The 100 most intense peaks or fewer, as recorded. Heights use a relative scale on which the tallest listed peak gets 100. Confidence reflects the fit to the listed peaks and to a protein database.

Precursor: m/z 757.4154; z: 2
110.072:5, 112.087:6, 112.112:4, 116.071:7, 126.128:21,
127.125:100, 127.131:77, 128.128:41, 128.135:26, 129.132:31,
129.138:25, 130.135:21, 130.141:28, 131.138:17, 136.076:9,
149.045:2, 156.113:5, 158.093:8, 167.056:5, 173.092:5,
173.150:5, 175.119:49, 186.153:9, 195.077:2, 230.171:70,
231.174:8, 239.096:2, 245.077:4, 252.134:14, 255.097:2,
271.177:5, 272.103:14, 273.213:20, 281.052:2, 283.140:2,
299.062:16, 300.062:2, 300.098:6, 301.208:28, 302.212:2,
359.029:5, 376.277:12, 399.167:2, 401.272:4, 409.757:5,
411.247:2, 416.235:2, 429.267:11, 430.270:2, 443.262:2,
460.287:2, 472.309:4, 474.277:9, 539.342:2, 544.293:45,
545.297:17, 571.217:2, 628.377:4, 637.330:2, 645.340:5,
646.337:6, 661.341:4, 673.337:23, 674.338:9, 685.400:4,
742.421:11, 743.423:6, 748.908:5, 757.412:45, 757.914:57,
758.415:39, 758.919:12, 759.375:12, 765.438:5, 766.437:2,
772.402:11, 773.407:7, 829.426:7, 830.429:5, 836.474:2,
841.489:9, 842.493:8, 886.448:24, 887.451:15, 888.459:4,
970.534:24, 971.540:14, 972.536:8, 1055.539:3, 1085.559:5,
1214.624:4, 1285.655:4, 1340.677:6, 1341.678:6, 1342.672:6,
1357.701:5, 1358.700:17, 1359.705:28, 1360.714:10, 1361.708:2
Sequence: (tmt)-AQDEVGGPATALR [0.99]
Modifications: a TMT 6/10/11-plex tag on the N-terminus | Chemical formula: C61[13C]4H109N18[15N]O22 | Calculated mass: 1512.8099 Da | From protein: Collagen alpha-5(VI) chain (Col6a5, A6H584) | Observed mass: 1512.816 Da
Peaks accounted for: 175.119 (y1 +R), 460.287 (y4 +TAL), 628.377 (y6 +PA), 685.400 (y7 +G), 742.421 (y8 +G), 841.489 (y9 +V), 970.534 (y10 +E), 1085.559 (y11 +D), 301.208 (b1 +(tmt)-A), 429.267 (b2 +Q), 544.293 (b3 +D), 673.337 (b4 +E), 772.402 (b5 +V), 829.426 (b6 +G), 886.448 (b7 +G), 158.093 (y1-17), 271.177 (y2-17), 443.262 (y4-17), 273.213 (a1), 401.272 (a2), 645.340 (a4), 757.412 (parent(2+)), 173.092 (int. AT), 245.077 (int. DE), 283.140 (int. GGPA), 112.087 (immonium R-17), 230.171 (tag ion), 126.128 (tag reporter), 127.125 (tag reporter), 127.131 (tag reporter), 128.128 (tag reporter), 128.135 (tag reporter), 129.132 (tag reporter), 129.138 (tag reporter), 130.135 (tag reporter), 130.141 (tag reporter), 131.138 (tag reporter), 231.174 (tag ion isotope), 302.212 (b1 isotope), 430.270 (b2 isotope), 545.297 (b3 isotope), 674.338 (b4 isotope), 743.423 (y8 isotope), 757.914 (parent(2+) isotope), 758.415 (parent(2+) 2nd isotope), 758.919 (parent(2+) 3rd isotope), 773.407 (b5 isotope), 830.429 (b6 isotope), 842.493 (y9 isotope), 887.451 (b7 isotope), 888.459 (b7 2nd isotope), 971.540 (y10 isotope), 972.536 (y10 2nd isotope)

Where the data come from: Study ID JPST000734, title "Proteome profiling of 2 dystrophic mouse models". The analysed material came from Mus musculus. Conditions of this sample: strain: C57BL/6 background; material: tibialis anterior muscle; health: mixed: healthy and Duchenne muscular dystrophy models; multiplexed genotypes: wild type, mdx, mdx52 (3 mice each); fraction: IEF fraction 36. Protein digestion was performed with trypsin. Instrument = Q Exactive; fragmentation = HCD.